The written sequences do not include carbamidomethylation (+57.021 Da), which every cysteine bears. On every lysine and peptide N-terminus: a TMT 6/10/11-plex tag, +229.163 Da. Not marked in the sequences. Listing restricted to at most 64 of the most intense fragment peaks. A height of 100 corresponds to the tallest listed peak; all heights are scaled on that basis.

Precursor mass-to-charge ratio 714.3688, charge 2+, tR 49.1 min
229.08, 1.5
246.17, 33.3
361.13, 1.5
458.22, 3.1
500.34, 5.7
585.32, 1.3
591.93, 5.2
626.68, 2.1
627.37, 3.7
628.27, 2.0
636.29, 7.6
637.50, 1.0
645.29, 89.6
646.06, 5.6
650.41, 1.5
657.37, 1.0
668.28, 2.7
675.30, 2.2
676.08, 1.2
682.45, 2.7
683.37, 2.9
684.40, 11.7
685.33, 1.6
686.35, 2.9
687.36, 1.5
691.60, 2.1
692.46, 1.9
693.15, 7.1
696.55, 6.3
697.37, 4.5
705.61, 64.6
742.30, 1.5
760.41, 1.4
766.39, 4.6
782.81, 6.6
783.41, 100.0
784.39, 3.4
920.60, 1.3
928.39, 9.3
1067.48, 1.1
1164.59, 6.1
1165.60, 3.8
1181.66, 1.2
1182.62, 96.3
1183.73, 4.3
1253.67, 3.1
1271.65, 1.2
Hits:
1) NRPADHFDAR [99%]
Modifications: only the fixed ones
Formula: C58[13C]4H95N20[15N]O18
Calculated mass: 1426.7268 Da
Source protein: Acireductone dioxygenase (Adi1, Q562C9)
Protein's organism: Rattus norvegicus
Observed mass: 1426.723 Da
Labelled peaks: 246.17 y(2) | 500.34 b(2) | 591.93 b(8)²⁺ | 645.29 y(5) | 650.41 b(4)-H2O | 668.28 b(4) | 705.61 precursor-H2O²⁺ | 742.30 y(6)-H2O | 766.39 b(5)-NH3 | 783.41 b(5) | 784.39 b(5)+i | 920.60 b(6) | 928.39 y(8) | 1164.59 b(8)-H2O | 1182.62 b(8) | 1183.73 b(8)+i | 1253.67 b(9)

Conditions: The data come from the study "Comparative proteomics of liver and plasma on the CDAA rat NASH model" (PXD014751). Sample species: Rattus norvegicus. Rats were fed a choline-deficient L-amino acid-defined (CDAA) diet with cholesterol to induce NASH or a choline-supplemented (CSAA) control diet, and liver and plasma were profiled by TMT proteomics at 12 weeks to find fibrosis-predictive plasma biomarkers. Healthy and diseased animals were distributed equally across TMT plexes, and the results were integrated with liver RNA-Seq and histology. Recorded for this sample: strain: Han Wistar (RjHan:WI); time: 12 weeks on diet; diet: CDAA and CSAA animals mixed in one TMT plex. Protease used: trypsin. Setup: Orbitrap Fusion Lumos, CID. Low-resolution MS/MS; allow 0.5 m/z on fragment masses.